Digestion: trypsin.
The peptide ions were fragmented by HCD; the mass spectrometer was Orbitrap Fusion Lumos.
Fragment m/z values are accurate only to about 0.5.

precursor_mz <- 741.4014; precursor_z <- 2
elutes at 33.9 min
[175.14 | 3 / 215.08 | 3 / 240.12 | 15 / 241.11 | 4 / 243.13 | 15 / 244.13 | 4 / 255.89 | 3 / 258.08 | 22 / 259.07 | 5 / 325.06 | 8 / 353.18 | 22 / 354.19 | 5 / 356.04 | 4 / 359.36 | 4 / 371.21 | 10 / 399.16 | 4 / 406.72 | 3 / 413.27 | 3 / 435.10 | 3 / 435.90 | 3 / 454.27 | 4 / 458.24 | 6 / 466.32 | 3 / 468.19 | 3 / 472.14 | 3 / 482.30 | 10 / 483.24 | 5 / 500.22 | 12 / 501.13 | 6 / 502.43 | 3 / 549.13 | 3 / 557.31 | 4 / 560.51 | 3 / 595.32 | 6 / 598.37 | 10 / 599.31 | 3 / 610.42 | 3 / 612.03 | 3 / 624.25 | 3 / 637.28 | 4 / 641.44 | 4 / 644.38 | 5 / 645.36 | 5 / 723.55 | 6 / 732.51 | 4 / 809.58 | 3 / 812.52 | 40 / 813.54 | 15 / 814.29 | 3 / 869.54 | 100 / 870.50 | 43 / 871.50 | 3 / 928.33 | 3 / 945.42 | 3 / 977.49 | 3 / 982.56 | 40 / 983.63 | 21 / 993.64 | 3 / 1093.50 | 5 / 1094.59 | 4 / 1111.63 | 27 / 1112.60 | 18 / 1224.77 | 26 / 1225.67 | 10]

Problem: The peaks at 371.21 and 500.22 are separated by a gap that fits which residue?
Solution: The interval measures 129.01 and matches glutamate (E), residue mass 129.04.

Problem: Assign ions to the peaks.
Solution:
175.14  y1
240.12  b2-18
258.08  b2
353.18  b3-18
359.36  y3
371.21  b3
406.72  y8(2+)
458.24  y4
482.30  b4-18
500.22  b4
595.32  b5-18
644.38  y6
732.51  precursor-18(2+)
812.52  y8
813.54  y8 iso1
869.54  y9
870.50  y9 iso1
982.56  y10
983.63  y10 iso1
1111.63  y11
1112.60  y11 iso1
1224.77  y12
1225.67  y12 iso1

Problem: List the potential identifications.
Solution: EQLEIGPAGEVIAR
Confidence: 99%